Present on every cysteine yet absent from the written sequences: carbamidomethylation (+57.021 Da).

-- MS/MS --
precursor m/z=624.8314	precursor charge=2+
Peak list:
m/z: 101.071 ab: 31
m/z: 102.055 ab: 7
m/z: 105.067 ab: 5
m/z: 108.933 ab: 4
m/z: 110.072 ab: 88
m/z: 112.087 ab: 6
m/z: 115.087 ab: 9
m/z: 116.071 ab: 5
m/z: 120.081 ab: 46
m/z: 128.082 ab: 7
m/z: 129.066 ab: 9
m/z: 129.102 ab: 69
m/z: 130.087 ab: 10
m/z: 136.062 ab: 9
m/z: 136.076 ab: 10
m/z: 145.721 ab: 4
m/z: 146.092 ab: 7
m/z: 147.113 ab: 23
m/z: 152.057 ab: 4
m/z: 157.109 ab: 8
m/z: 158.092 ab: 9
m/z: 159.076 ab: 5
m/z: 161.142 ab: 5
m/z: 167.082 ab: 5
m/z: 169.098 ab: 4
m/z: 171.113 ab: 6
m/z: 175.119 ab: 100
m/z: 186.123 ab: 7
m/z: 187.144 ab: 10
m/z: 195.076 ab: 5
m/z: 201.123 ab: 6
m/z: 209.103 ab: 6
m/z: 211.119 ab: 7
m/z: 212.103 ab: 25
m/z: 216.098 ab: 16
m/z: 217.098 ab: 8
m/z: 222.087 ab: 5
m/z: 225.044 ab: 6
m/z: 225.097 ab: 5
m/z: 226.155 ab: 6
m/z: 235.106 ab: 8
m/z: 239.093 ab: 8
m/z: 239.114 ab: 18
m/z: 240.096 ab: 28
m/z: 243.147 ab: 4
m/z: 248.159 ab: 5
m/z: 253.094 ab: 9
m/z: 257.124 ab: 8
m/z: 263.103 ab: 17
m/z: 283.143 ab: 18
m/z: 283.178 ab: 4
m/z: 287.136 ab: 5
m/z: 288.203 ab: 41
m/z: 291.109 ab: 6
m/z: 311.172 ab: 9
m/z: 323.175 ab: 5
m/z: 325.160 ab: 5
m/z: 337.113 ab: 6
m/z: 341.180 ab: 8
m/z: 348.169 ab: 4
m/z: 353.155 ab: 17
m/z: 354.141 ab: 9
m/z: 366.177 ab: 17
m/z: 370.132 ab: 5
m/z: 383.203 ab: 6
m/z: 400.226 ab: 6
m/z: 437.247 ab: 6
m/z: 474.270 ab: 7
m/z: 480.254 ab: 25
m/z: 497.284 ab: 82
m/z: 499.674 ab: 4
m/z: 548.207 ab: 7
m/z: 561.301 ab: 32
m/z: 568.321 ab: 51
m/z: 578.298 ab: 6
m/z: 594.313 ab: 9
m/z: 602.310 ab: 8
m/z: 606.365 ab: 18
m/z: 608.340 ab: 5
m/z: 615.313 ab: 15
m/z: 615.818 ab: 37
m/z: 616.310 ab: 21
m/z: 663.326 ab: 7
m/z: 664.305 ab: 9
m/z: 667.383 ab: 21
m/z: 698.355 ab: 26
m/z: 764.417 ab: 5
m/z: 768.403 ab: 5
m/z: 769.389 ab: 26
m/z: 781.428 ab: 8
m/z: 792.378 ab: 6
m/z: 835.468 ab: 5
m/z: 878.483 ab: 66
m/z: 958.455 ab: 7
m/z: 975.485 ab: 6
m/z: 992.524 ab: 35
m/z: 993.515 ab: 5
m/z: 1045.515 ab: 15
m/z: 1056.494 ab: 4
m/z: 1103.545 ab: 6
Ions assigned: a(1) (101.071), R-17 immonium (112.087), y(1)-18 (157.109), y(1)-17 (158.092), internal AP (169.098), internal VA (171.113), y(1) (175.119), internal NP (212.103), b(2)-18 (239.114), b(2)-17 (240.096), b(2) (257.124), internal PNV (311.172), b(3)-18 (353.155), b(3)-17 (354.141), y(3)-17 (383.203), y(3) (400.226), y(4)-17 (480.254), y(4) (497.284), y(5) (568.321), precursor-18^2 (615.818), precursor-17^2 (616.310), b(6)-18 (663.326), b(6)-17 (664.305), y(6) (667.383), y(7)-17 (764.417), y(7) (781.428), y(8) (878.483), y(9)-17 (975.485), y(9) (992.524), y(10)-17 (1103.545)
Peptide call: QQNPNVAPPQR
How sure: highly likely
Molecular formula: C52H85N19O17; Calculated monoisotopic mass: 1247.6371 Da; Mass error: +8.9 ppm; Share of listed intensity explained: 45%; Bond coverage: 8 of 10; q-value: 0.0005; Taxon: Neurospora crassa

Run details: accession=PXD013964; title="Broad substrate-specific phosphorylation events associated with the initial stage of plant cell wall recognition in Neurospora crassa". The sample was sourced from Neurospora crassa. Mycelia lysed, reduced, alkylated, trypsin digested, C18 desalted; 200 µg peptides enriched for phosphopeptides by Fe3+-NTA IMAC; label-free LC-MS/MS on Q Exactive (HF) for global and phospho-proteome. Experimental condition: strain: FGSC 2489; genotype: wild type; medium: Vogel's salts, pre-grown on 2% sucrose; treatment: glucomannodextrins; dose: 2 mM; time: 2 minute. For digestion, trypsin was used.